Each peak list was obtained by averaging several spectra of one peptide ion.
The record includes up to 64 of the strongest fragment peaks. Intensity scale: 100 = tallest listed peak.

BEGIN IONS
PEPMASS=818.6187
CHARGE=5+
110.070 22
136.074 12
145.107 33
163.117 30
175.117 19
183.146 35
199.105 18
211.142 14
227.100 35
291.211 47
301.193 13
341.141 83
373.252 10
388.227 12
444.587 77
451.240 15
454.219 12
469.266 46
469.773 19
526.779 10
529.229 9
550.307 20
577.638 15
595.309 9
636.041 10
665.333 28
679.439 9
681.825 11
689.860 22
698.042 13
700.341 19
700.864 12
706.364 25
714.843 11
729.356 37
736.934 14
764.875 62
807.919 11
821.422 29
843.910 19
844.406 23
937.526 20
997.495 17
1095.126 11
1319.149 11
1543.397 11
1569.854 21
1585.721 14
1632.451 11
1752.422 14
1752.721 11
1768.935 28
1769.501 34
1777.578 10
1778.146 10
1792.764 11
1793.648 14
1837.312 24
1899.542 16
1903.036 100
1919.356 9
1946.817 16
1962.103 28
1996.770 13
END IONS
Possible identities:
* (itraq4)-SHC(cam)IAEVEK(itraq4)DAIPEN(deam)LPPLTADFAEDK(itraq4)DVC(cam)K(itraq4) | probable
Modifications: an iTRAQ 4-plex tag on the N-terminus, carbamidomethylation on C3, an iTRAQ 4-plex tag on K9, deamidation on N15, an iTRAQ 4-plex tag on K27, carbamidomethylation on C30 and an iTRAQ 4-plex tag on K31; Formula: C167[13C]12H286N42[15N]4O58S2; Matched intensity: 34%; Cleavages seen: 13 of 30
Ions assigned:
imm H: 110.07
whole tag: 145.11
y1: 291.21
y2: 451.24
y5++: 469.27
y5++ iso1: 469.77
y6++: 526.78
b3: 529.23
y3: 550.31
internal PPLTAD: 595.31
y4: 665.33
y9++: 700.34
b10++: 729.36
b11++: 764.88
b12++: 821.42
y12++: 843.91
y12++ iso1: 844.41
y5: 937.53
y15++: 997.50

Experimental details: The sample material stems from Arabidopsis thaliana. Peptide fragmentation: HCD.